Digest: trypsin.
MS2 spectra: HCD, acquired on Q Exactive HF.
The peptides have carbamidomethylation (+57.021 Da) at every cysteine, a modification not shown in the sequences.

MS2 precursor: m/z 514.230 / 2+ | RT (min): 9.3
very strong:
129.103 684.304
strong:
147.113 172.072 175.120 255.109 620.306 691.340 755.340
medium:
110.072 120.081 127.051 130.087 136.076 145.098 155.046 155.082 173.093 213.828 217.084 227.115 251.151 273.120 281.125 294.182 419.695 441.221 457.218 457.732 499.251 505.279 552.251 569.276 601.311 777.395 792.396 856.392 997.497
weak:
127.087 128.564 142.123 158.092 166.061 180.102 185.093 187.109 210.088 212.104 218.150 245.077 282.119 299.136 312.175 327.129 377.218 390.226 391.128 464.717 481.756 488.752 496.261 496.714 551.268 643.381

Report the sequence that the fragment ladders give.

The precursor at m/z 514.230, charge 2+, has a neutral mass of 1026.445 Da.

y ladder from the C-terminus, baseline water + proton = 19.018:
y1 147.113: +128.095 = K
y2 294.182: +147.069 = F
y3 441.221: +147.039 = M(+15.99)
y4 569.276: +128.055 = Q
y5 684.304: +115.028 = D
y6 755.340: +71.036 = A
y7 856.392: +101.052 = T
Last y ion to MH+: 171.06 = a gap that fits G + N (order open)

Start at 1.007 (a proton) and follow the b series from the N-terminus:
b2 172.072: +171.065 = a gap that fits G + N (order open)
b3 273.120: +101.048 = T

So far the sequence reads (171.065 Da)TADQM[Oxidation]FK, with masses in place of the unread parts.

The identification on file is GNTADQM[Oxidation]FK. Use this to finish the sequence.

Gap 171.065 -> GN (171.064)
The peptide's calculated mass is 1026.444 Da.

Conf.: very high
Peaks accounted for:
129.103,y1-H2O
684.304,y5
147.113,y1
755.340,y6
172.072,b2
620.306,y5-CH4SO
255.109,b3-H2O
691.340,y6-CH4SO
155.046,b2-NH3
130.087,y1-NH3
792.396,y7-CH4SO
569.276,y4
856.392,y7
441.221,y3
419.695,y7-H2O^2
273.120,b3
120.081,imm. F
294.182,y2
552.251,y4-NH3
505.279,y4-CH4SO
377.218,y3-CH4SO
327.129,b4-NH3
391.128,internal DQM[Oxidation]
551.268,y4-H2O